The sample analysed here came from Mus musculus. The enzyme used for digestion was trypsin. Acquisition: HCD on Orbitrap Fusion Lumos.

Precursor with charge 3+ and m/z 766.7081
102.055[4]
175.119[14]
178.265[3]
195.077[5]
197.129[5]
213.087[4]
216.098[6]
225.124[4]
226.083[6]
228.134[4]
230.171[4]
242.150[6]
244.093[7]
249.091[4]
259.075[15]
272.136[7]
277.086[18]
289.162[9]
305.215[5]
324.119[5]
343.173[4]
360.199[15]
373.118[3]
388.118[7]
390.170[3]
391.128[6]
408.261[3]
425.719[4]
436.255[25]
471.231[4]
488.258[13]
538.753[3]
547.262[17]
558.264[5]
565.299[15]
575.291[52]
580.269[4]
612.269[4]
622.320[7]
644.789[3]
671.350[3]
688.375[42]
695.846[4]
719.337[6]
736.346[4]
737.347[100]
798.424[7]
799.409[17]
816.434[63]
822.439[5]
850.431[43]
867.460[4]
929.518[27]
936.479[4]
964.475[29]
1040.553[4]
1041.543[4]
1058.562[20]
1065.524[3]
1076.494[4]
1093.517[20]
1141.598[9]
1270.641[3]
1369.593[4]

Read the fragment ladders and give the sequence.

The 3+ precursor ion, m/z 766.7081, has neutral mass 2297.102 Da.

y fragments, read from the C-terminus, starting with one water and one proton (19.018):
y1 175.119: +156.101 = R
y2 289.162: +114.043 = N
y3 360.199: +71.037 = A
y4 488.258: +128.059 = Q
y5 575.291: +87.033 = S
y6 688.375: +113.084 = L/I
y7 816.434: +128.059 = Q
y8 929.518: +113.084 = L/I
y9 1058.562: +129.044 = E
From the last y ion to the whole peptide (MH+): 1239.55 = residues left unassigned

b ladder, starting at 1.007 for a proton, read from the N-terminus:
b1 436.255: +435.248 = M with the terminal +304.21
b2 565.299: +129.044 = E
b3 622.320: +57.021 = G
b4 737.347: +115.027 = D
b5 850.431: +113.084 = L/I
b6 964.475: +114.044 = N
b7 1093.517: +129.042 = E
b9 1369.593: +276.076 = tentatively E + M(+15.99), order unknown

Between the cleavages of b 1093.517 and y 1058.562, by the precursor mass: 147.04 = M(+15.99)

[TMTpro]-MEGDLNEM[Oxidation]EIQLSQANR, calculated mass 2297.095 Da, is the peptide that was matched. Caveat: nothing in these steps tells L from I.

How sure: 99%
Fragment assignments:
  175.12 y1
  289.16 y2
  360.20 y3
  488.26 y4
  575.29 y5
  688.38 y6
  816.43 y7
  929.52 y8
  1058.56 y9
  436.26 b1
  565.30 b2
  622.32 b3
  737.35 b4
  850.43 b5
  964.48 b6
  1093.52 b7
  1369.59 b9
  272.14 y2-NH3
  343.17 y3-NH3
  471.23 y4-NH3
  558.26 y5-NH3
  671.35 y6-NH3
  798.42 y7-H2O
  799.41 y7-NH3
  1040.55 y9-H2O
  1041.54 y9-NH3
  1141.60 y10-CH4SO
  1270.64 y11-CH4SO
  719.34 b4-H2O
  1076.49 b7-NH3
  408.26 a1
  822.44 a5
  936.48 a6
  1065.52 a7
  216.10 SQ internal
  226.08 NE-H2O internal
  228.13 LN internal
  242.15 IQ internal
  244.09 NE internal
  249.09 EM[Oxidation]-CO internal
  259.08 EM[Oxidation]-H2O internal
  277.09 EM[Oxidation] internal
  373.12 NEM[Oxidation]-H2O internal
  390.17 M[Oxidation]EI internal
  391.13 NEM[Oxidation] internal
  102.06 E immonium
  305.22 whole tag